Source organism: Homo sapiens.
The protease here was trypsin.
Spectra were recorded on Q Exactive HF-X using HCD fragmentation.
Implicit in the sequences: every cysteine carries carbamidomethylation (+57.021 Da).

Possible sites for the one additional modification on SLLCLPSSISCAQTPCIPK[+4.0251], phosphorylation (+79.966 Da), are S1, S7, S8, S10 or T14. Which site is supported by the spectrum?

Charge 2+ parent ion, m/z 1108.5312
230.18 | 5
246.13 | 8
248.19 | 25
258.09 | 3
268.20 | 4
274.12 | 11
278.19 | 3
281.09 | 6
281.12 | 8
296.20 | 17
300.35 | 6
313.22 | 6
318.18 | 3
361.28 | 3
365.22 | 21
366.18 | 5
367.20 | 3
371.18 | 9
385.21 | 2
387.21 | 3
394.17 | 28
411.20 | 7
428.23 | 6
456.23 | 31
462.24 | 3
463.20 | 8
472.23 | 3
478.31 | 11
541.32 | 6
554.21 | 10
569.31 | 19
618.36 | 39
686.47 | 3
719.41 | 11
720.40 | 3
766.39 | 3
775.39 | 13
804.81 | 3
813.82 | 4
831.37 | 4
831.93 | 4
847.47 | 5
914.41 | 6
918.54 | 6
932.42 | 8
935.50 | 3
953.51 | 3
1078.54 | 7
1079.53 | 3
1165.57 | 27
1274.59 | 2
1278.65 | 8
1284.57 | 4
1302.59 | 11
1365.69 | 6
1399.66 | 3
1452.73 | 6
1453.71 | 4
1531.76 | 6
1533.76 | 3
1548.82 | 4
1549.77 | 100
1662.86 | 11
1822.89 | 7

Localization to S1 is in line with b3 at 394.17, y14^2 at 775.39 and y14 at 1549.77; localization to S7 is not. For b3 at 394.17, y14^2 at 775.39 and y14 at 1549.77, S1 gives a match and placement on S8 gives none. For b3 at 394.17, y10 at 1165.57 and y14 at 1549.77, S1 gives a match and placement on S10 gives none. The site is S1: S[+79.9663]LLCLPSSISCAQTPCIPK[+4.0251].

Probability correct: 0.99
Fragment matches: 1549.77: y14 | 618.36: y5 | 456.23: b4-H3PO4 | 394.17: b3 | 1165.57: y10 | 248.19: y2 | 569.31: b5-H3PO4 | 296.20: b3-H3PO4 | 775.39: y14^2 | 719.41: y6 | 1662.86: y15 | 274.12: internal LC | 554.21: b4 | 371.18: internal CLP | 246.13: internal LC-CO | 1278.65: y11 | 1822.89: y16 | 1078.54: y9 | 1365.69: y12 | 1531.76: y14-H2O | 281.09: b2 | 1452.73: y13 | 230.18: y2-H2O | 847.47: y7 | 366.18: a3 | 831.93: y15^2 | 361.28: y3 | 258.09: internal PC | 387.21: internal LLC | 953.51: b9-H3PO4 | 766.39: y14-H2O^2 | 1399.66: b13-H3PO4 | 385.21: internal LPSS